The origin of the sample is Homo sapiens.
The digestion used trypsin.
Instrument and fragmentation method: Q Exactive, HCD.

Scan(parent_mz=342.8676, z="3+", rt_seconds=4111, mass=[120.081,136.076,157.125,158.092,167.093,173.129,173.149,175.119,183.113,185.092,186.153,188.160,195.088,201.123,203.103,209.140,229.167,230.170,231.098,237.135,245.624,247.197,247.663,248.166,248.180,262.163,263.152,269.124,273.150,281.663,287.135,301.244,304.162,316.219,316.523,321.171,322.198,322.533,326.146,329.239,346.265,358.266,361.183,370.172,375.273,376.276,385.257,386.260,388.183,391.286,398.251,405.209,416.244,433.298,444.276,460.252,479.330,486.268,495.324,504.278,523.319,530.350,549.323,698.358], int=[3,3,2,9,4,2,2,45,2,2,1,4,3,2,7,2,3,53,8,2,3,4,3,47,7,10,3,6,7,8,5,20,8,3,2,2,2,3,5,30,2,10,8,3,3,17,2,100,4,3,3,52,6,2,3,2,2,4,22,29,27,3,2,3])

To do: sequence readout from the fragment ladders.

The precursor, m/z 342.8676 with charge state 3+, has neutral mass 1025.581 Da.

y-ion series, C-terminus onward, starting at 19.018 (water plus a proton):
y1 175.119: +156.101 = R
y2 304.162: +129.043 = E
y3 405.209: +101.047 = T
y4 504.278: +99.069 = V
y6 698.358: +194.080 = possibly G + H (order not shown)
MH+ minus the last y ion: 328.23 = V with the terminal +229.16

b series | from N-terminus | start H+ (1.007):
b1 329.239: +328.232 = V with the terminal +229.16
b2 386.260: +57.021 = G
b3 523.319: +137.059 = H

The spectrum matches [TMT6plex]-VGHVTER, whose calculated mass is 1025.582 Da.

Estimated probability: 99%
Fragment annotation: y1-NH3 158.092; internal GH-CO 167.093; internal VT-CO 173.129; y1 175.119; internal VT-H2O 183.113; internal GH 195.088; internal VT 201.123; internal TE-CO 203.103; internal HV-CO 209.140; whole tag 230.170; internal TE 231.098; internal HV 237.135; b3^2+ 262.163; y2-NH3 287.135; a1 301.244; y2 304.162; y5^2+ 321.171; b1 329.239; a2 358.266; b2 386.260; y3-NH3 388.183; y3 405.209; y4-H2O 486.268; a3 495.324; y4 504.278; b3 523.319; y6 698.358